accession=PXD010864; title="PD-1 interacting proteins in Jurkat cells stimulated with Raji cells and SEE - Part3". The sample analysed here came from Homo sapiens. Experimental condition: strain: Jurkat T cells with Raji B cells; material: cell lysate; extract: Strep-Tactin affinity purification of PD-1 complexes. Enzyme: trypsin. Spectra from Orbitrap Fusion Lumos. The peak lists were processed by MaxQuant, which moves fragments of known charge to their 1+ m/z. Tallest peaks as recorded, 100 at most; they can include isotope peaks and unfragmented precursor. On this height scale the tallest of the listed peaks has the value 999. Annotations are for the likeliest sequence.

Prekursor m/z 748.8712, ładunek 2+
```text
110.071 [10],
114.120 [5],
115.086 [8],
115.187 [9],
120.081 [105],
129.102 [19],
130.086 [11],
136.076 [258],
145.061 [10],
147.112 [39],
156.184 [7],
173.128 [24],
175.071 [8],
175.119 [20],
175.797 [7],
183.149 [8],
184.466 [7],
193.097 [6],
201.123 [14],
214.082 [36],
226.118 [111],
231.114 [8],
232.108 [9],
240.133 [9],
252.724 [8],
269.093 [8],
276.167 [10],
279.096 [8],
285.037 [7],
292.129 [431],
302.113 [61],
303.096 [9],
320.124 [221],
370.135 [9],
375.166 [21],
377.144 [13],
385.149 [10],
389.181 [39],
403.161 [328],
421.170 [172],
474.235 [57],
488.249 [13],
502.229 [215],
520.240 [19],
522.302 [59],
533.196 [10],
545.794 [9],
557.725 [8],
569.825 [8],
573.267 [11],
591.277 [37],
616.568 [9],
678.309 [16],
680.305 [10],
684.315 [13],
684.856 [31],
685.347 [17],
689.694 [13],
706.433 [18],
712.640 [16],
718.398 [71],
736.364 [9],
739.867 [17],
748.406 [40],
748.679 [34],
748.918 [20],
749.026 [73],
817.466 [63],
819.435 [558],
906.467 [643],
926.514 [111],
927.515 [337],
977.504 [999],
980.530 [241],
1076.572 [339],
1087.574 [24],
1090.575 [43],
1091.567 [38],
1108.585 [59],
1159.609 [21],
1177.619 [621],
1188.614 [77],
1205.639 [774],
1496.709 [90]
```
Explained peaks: 175.119 -> y(1) +R, 276.167 -> y(2) +T, 522.302 -> y(4) +FV, 819.435 -> y(7) +PAE, 906.467 -> y(8) +S, 977.504 -> y(9) +A, 1076.572 -> y(10) +V, 1177.619 -> y(11) +T, 320.124 -> b(2) +D(+57.02)F, 421.170 -> b(3) +T, 520.240 -> b(4) +V, 591.277 -> b(5) +A, 678.309 -> b(6) +S, 1159.609 -> y(11)-H2O, 302.113 -> b(2)-H2O, 403.161 -> b(3)-H2O, 502.229 -> b(4)-H2O, 573.267 -> b(5)-H2O, 145.061 -> a(1), 292.129 -> a(2), 739.867 -> p-H2O++, 173.128 -> int TV-CO, 201.123 -> int TV, 120.081 -> immonium F
Likeliest peptide: D(+57.02)FTVASPAEFVTR
Certainty: 0.55
Alternatives: (+57.02)-DFTVASPAEFVTR (confidence 0.10)
Localization is not certain.